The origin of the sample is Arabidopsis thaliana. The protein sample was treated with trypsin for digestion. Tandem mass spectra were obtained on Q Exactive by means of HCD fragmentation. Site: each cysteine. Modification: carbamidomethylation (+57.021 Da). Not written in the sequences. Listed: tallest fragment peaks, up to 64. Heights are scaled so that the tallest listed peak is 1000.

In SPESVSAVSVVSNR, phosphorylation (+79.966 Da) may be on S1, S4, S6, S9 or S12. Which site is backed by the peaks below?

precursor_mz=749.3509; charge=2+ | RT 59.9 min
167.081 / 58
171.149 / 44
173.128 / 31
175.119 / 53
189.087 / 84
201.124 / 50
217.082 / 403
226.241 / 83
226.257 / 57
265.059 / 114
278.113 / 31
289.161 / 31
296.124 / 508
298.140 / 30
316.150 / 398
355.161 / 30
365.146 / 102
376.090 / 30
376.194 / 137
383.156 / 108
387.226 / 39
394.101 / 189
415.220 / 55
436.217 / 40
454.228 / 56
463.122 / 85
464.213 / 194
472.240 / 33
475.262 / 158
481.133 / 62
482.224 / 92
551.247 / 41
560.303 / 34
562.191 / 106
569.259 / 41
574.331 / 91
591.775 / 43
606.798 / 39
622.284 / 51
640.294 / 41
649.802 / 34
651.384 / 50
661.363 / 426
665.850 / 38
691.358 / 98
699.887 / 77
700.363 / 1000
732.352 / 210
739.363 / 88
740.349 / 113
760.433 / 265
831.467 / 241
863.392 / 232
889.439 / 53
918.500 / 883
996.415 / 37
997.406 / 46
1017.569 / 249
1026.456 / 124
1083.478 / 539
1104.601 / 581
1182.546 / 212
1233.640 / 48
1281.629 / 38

With the modification at S1, the peptide reads S(+79.97)PESVSAVSVVSNR. Fits S1, not S4: b2 at 265.059, b3 at 394.101 and y11 at 1104.601. With the modification on S1 there is a fit to y9 at 918.500, y10 at 1017.569 and y11 at 1104.601; with it on S6 there is not. The ions y6 at 661.363, y9 at 918.500 and y11 at 1104.601 fit S1 and not S9.

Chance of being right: 0.99
Annotation: 175.119 -> y1 +R, 289.161 -> y2 +N, 376.194 -> y3 +S, 475.262 -> y4 +V, 574.331 -> y5 +V, 661.363 -> y6 +S, 760.433 -> y7 +V, 831.467 -> y8 +A, 918.500 -> y9 +S, 1017.569 -> y10 +V, 1104.601 -> y11 +S, 1233.640 -> y12 +E, 665.850 -> y13(2+) +P, 265.059 -> b2 +S(+79.97)P, 394.101 -> b3 +E, 481.133 -> b4 +S, 167.081 -> b2-98, 296.124 -> b3-98, 376.090 -> b3-18, 383.156 -> b4-98, 463.122 -> b4-18, 482.224 -> b5-98, 562.191 -> b5-18, 569.259 -> b6-98, 640.294 -> b7-98, 739.363 -> b8-98, 700.363 -> precursor-98(2+), 740.349 -> precursor-18(2+), 189.087 -> ES-28 internal, 217.082 -> ES internal, 298.140 -> ESV-18 internal, 316.150 -> ESV internal